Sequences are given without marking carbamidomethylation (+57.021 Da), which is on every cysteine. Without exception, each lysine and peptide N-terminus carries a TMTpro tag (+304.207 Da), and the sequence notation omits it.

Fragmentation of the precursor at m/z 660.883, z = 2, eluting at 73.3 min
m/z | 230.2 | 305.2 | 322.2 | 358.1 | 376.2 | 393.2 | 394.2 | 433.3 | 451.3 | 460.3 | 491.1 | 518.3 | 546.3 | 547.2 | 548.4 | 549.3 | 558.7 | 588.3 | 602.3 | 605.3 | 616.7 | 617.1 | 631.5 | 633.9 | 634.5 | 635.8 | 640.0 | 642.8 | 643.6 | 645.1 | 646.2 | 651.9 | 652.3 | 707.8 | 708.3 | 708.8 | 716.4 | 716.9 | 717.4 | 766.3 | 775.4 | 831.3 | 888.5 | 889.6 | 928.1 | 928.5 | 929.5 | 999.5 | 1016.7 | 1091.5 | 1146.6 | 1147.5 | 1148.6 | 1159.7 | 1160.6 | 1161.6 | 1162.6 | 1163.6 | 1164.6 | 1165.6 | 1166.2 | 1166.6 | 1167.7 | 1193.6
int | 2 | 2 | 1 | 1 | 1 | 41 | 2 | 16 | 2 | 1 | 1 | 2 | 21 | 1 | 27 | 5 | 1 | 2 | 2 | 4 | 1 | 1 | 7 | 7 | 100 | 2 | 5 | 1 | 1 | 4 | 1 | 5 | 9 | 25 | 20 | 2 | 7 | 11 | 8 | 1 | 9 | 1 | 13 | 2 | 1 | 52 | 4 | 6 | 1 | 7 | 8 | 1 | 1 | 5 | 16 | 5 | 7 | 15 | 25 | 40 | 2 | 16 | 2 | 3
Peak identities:
y(2) +FR	322.2
y(3) +A	393.2
y(5) +PD	605.3
y(7) +LG	775.4
y(8) +L	888.5
b(1) +Q	433.3
b(2) +L	546.3
b(4) +LG	716.4
b(6) +PD	928.5
b(7) +A	999.5
b(8) +F	1146.6
y(2)-NH3	305.2
y(5)-NH3	588.3
a(2)	518.3
a(3)	631.5
parent-H2O²⁺	651.9
y(3)+i	394.2
b(2)+i	547.2
y(8)+i	889.6
b(6)+i	929.5
b(8)+i	1147.5
Plausible peptides: {"QLLGPDAFR": "high, 99%"}
PTMs: only the fixed ones; Explained intensity: 34%; Cleavages seen: 6 of 8; From protein: beta-N-acetylhexosaminidase (KY5_3101c, A0A291Q8U4); Protein positions: 106-114; Protein's organism: Streptomyces formicae; Neutral mass: 1319.751 Da; Stretches of unproven order: L3-G4, P5-D6

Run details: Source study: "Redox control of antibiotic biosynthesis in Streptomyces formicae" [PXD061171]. The material is from Streptomyces formicae. Experimental condition: material: whole-cell biomass; medium: SFM agar; time: 5 days growth. Enzymatic digestion was performed using trypsin. MS instrument: Orbitrap Eclipse | fragmentation: CID. MS2 resolution: low (0.5 m/z tolerance).